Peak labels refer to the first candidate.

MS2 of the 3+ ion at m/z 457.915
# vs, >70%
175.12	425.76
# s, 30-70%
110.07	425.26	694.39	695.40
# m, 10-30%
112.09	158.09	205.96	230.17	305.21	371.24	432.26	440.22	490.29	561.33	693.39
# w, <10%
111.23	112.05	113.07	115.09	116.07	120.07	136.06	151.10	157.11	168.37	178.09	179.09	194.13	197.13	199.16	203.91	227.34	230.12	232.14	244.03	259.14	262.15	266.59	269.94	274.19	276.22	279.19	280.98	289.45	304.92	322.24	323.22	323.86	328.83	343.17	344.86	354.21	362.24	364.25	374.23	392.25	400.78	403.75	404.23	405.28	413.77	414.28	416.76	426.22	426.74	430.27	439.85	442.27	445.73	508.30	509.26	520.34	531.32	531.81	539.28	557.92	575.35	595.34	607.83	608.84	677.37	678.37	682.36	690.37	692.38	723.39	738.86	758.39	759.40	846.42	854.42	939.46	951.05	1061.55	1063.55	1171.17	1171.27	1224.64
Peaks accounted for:
175.12: y1
274.19: y2
371.24: y3
508.30: y4
595.34: y5
682.36: y6
939.46: y9
362.24: b1
490.29: b3
561.33: b4
690.37: b5
157.11: y1-H2O
158.09: y1-NH3
354.21: y3-NH3
759.40: b6-H2O
846.42: b7-H2O
405.28: a2
110.07: Imm-H
112.09: Imm-R-NH3
305.21: whole tag
Match: [+304.2071]-GAGAESSHPVR [0.99]
Elemental formula: C51[13C]7H95N17[15N]2O19 | Monoisotopic mass: 1370.7227 Da | Matched intensity: 31% | Cleavages seen: 10 of 10 | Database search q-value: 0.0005 | Species: Homo sapiens | Stretches of unproven order: none

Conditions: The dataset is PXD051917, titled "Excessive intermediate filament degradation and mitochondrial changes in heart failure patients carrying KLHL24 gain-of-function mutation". In terms of species, the sample is from Homo sapiens. The protease used was trypsin. Instrument used: Orbitrap Exploris 480. Fragmentation used: HCD.